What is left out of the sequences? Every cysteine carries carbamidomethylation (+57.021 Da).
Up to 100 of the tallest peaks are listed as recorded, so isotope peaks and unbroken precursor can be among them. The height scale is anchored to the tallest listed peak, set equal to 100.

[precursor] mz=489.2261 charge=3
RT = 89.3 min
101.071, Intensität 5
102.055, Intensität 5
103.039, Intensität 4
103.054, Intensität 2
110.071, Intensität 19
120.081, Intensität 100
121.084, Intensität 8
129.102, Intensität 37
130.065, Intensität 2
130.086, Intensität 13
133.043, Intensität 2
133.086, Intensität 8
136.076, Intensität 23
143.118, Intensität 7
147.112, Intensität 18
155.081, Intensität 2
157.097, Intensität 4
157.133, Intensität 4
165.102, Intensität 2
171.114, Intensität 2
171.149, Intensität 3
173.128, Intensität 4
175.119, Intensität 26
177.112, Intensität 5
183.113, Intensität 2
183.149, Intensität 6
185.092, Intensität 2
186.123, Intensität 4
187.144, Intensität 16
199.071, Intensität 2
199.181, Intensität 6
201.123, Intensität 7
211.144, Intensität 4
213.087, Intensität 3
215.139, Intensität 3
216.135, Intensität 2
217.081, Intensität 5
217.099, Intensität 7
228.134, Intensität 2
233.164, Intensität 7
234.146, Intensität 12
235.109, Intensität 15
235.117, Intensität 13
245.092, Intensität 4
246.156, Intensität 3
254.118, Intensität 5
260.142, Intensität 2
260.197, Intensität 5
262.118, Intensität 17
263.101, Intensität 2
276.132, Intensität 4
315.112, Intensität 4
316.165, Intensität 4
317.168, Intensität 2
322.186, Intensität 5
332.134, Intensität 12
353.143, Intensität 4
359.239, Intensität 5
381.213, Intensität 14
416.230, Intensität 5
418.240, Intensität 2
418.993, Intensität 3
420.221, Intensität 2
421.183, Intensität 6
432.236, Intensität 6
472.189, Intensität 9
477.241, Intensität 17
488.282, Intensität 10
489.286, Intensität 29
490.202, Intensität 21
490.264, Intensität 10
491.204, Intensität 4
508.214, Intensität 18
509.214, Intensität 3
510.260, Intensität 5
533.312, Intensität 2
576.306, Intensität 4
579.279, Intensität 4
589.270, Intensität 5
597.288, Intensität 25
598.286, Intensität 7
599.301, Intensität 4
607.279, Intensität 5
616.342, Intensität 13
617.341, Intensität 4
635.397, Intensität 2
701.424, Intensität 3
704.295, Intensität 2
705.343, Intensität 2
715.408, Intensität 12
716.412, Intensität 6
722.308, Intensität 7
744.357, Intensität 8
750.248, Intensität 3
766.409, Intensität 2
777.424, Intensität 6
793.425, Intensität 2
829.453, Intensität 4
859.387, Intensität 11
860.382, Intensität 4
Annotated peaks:
y1 +K	147.112
y2 +S	234.146
y3 +F	381.213
y4 +E	510.260
y5 +S	597.288
y6 +F	744.357
y7 +N[Deamidated]	859.387
b2 +HP	235.117
b4 +DA	421.183
b5 +S	508.214
b6 +V	607.279
b7 +N[Deamidated]	722.308
y1-H2O	129.102
y1-NH3	130.086
y2-H2O	216.135
y5-H2O	579.279
b3-H2O	332.134
b6-H2O	589.270
b7-H2O	704.295
b7-NH3^2	353.143
int PD-CO	185.092
int SE-H2O	199.071
int PD	213.087
int SE	217.081
int FS-H2O	217.099
int FS	235.109
int N[Deamidated]F	263.101
immonium E	102.055
immonium H	110.071
immonium F	120.081
immonium F+i	121.084
b5+i	509.214
y5+i	598.286
Putative IDs:
#1 HPDASVN[Deamidated]FSEFSK | 99%
Modified residues: deamidation on N7
Mass error: +3.0 ppm
Residues whose order the peaks leave open: H1-P2, D3-A4

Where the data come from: Material from Homo sapiens was analysed. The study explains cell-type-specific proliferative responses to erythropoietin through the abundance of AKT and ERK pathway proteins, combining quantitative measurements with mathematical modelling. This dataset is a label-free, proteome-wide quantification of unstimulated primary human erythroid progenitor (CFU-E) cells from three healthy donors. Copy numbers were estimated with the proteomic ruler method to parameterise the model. The sample: strain: primary erythroid progenitor (CFU-E) cells; material: whole cell lysate; clinical group: healthy donor; treatment: unstimulated, growth factor deprived; method: label-free LC-MS/MS, Q Exactive. The proteins had been digested by trypsin. Fragment ions were generated by HCD.